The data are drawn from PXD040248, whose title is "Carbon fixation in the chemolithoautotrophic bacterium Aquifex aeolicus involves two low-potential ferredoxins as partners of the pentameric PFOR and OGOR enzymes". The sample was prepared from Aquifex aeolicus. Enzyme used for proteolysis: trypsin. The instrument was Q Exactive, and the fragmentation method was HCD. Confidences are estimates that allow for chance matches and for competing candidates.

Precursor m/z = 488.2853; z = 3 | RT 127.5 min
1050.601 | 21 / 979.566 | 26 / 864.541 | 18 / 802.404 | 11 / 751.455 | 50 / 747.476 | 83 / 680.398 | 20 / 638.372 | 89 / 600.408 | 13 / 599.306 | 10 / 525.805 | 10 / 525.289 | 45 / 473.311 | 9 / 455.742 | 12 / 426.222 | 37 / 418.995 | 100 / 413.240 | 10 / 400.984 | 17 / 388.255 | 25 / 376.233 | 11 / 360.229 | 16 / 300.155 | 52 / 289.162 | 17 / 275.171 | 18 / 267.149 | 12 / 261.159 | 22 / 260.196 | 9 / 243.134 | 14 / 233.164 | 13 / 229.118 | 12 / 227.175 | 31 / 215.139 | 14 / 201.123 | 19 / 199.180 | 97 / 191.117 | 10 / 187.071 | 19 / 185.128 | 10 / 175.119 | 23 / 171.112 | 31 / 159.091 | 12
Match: LGELADLILVHNR
Estimated confidence: 0.99
Modified residues: none
Formula: C65H111N19O19
Precursor mass error: +2.5 ppm
Intensity explained: 62%
Bonds covered: 11 of 12
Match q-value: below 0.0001
Taxon: Aquifex aeolicus
Annotation:
ion	m/z
int. LI-CO	199.180
y5	638.372
b3	300.155
y6	751.455
y4	525.289
y3	426.222
b2	171.112
int. LI	227.175
y8	979.566
y1	175.119
y9	1050.601
int. DL-CO	201.123
int. GE	187.071
y7	864.541
y2	289.162
int. EL-CO	215.139
int. EL	243.134
int. DL	229.118
y6²⁺	376.233
b4	413.240
b6	599.306
int. LA	185.128
y9²⁺	525.805